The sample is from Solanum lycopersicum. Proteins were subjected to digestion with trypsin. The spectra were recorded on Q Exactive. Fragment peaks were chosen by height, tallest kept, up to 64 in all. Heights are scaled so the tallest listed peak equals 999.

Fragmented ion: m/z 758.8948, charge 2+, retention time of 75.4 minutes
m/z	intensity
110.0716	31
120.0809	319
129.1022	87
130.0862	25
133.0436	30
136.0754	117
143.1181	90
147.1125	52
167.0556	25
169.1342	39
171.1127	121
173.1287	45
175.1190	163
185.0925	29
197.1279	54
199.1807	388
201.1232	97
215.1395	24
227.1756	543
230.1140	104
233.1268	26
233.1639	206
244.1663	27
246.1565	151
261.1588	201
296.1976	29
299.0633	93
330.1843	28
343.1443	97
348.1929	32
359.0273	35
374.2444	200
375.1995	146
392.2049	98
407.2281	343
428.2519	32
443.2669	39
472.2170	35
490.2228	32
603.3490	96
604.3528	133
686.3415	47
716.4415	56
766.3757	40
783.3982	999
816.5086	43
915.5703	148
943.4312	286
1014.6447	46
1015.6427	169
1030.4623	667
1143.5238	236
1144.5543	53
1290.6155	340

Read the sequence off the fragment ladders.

With a charge of 2+, the precursor at m/z 758.8948 amounts to 1515.775 Da as a neutral molecule.

y ions read from the C-terminal end; the starting point is water plus a proton (19.018):
y1 175.1190: +156.1012 = R
y2 246.1565: +71.0375 = A
y3 375.1995: +129.0430 = E
y4 490.2228: +115.0233 = D
y6 686.3415: +196.1187 = maybe P + V; order not shown
y7 783.3982: +97.0567 = P
y8 943.4312: +160.0330 = C(+57.02)
y9 1030.4623: +87.0311 = S
y11 1290.6155: +260.1532 = maybe F + L/I; order not shown
Difference between MH+ and the last y ion: 226.17 = a gap consistent with L/I + L/I

In the b series, reading runs from the N-terminus and begins at a proton (1.007):
b2 227.1756: +226.1683 = a gap consistent with L/I + L/I
b3 374.2444: +147.0688 = F

b 374.2444 plus y 1030.4623 differs from the neutral mass plus two protons by 113.08 = L/I

Sequence with mass gaps: [gap 226.1683]FLSC(+57.02)P[gap 196.1187]DEAR. Each L may be isoleucine.

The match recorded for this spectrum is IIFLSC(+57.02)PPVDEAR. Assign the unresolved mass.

The gap of 226.1683 is II, calculated 226.168.
The gap of 196.1187 is PV, calculated 196.121.
The peptide's calculated mass is 1515.776 Da.

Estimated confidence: confident, 99%
Peak annotations:
  120.0809 immonium F
  133.0436 immonium C(cam)
  169.1342 internal PV-CO
  173.1287 internal LS-CO
  175.1190 y1
  197.1279 internal PV
  199.1807 a2
  201.1232 internal LS
  227.1756 b2
  233.1639 internal IF-CO
  246.1565 y2
  261.1588 internal IF
  330.1843 internal FLS-H2O
  348.1929 internal FLS
  374.2444 b3
  375.1995 y3
  392.2049 y7^2+
  472.2170 y8^2+
  490.2228 y4
  686.3415 y6
  766.3757 y7-NH3
  783.3982 y7
  943.4312 y8
  1030.4623 y9
  1290.6155 y11